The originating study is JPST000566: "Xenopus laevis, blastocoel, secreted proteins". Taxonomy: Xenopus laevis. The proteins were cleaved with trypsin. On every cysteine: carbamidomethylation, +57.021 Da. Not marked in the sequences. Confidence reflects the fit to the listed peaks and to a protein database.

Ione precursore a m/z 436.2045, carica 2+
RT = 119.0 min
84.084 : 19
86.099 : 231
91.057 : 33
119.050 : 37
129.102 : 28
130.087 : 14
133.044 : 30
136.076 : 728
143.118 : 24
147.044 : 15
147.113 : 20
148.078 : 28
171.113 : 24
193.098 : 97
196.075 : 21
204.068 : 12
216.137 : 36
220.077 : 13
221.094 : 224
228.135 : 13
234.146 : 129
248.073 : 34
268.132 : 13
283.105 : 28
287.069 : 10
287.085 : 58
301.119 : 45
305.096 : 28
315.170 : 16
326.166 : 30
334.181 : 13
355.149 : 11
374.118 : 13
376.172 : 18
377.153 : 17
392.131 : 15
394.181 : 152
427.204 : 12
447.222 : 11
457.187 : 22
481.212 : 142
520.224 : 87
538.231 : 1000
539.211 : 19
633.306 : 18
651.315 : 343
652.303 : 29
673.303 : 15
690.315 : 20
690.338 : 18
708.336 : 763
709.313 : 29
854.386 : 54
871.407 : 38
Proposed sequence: YGIGSCSK
Chance of being right: 0.99
Mods: only the fixed ones
Elemental formula: C36H58N10O13S
Calculated monoisotopic mass: 870.3906 Da
Precursor error: +4.5 ppm
Intensity explained: 91%
Stretches of unproven order: none
Peak assignments:
84.084 : 19 = imm(K-17)
86.099 : 231 = imm(L/I)
91.057 : 33 = ?
119.050 : 37 = ?
129.102 : 28 = y1-18
130.087 : 14 = y1-17
133.044 : 30 = imm(C(cam))
136.076 : 728 = imm(Y)
143.118 : 24 = int GI-28
147.044 : 15 = ?
147.113 : 20 = y1
148.078 : 28 = ?
171.113 : 24 = int GI
193.098 : 97 = a2
196.075 : 21 = ?
204.068 : 12 = ?
216.137 : 36 = y2-18
220.077 : 13 = int SC-28
221.094 : 224 = b2
228.135 : 13 = int GIG
234.146 : 129 = y2
248.073 : 34 = int SC
268.132 : 13 = ?
283.105 : 28 = ?
287.069 : 10 = ?
287.085 : 58 = int GSC-18
301.119 : 45 = ?
305.096 : 28 = int GSC
315.170 : 16 = int GIGS
326.166 : 30 = y6^2
334.181 : 13 = b3
355.149 : 11 = ?
374.118 : 13 = ?
376.172 : 18 = y3-18
377.153 : 17 = y3-17
392.131 : 15 = int GSCS
394.181 : 152 = y3
427.204 : 12 = parent-18^2
447.222 : 11 = ?
457.187 : 22 = ?
481.212 : 142 = y4
520.224 : 87 = y5-18
538.231 : 1000 = y5
539.211 : 19 = ?
633.306 : 18 = y6-18
651.315 : 343 = y6
652.303 : 29 = ?
673.303 : 15 = ?
690.315 : 20 = y7-18
690.338 : 18 = ?
708.336 : 763 = y7
709.313 : 29 = ?
854.386 : 54 = ?
871.407 : 38 = parent